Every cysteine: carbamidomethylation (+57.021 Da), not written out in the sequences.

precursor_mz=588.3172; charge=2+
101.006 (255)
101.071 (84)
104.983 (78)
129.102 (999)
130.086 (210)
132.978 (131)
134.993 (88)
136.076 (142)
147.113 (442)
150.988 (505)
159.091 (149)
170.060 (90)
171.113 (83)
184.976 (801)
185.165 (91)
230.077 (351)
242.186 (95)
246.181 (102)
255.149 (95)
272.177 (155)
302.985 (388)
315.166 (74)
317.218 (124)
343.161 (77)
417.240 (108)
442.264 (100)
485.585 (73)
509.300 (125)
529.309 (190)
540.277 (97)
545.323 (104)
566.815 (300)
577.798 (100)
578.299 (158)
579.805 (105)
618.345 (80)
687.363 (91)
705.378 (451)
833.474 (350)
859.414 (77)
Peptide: [+43.0058]-DALKSSVDAVK
Probability: 99%
Modifications: carbamylation on the N-terminus; Molecular formula: C49H86N14O19; Bonds covered: 8 of 10; Source protein: Collagen alpha-1(VI) chain (COL6A1, P12109); Location: 111-121; Taxon: Homo sapiens; Observed mass: 1174.620 Da
Peak identities: y1-H2O 129.10; y1-NH3 130.09; y1 147.11; b2 230.08; y2 246.18; a3 315.17; y3 317.22; b3 343.16; y8 2+ 417.24; y10 2+ 509.30; b5-H2O 540.28; p-NH3 2+ 579.81; y6 618.35; y7-H2O 687.36; y7 705.38; y8 833.47; b8 859.41

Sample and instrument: The biological material was derived from Homo sapiens. Recorded for this sample: run type: fraction series; material: ureter tissue; clinical group: healthy; extract: whole tissue protein extract, OFFGel isoelectric focusing prefractionation, tryptic digest; method: Q Exactive, 120 min reversed-phase gradient, DDA; fraction: OFFGel fraction 3. The digestion used trypsin. Ion dissociation was performed by HCD.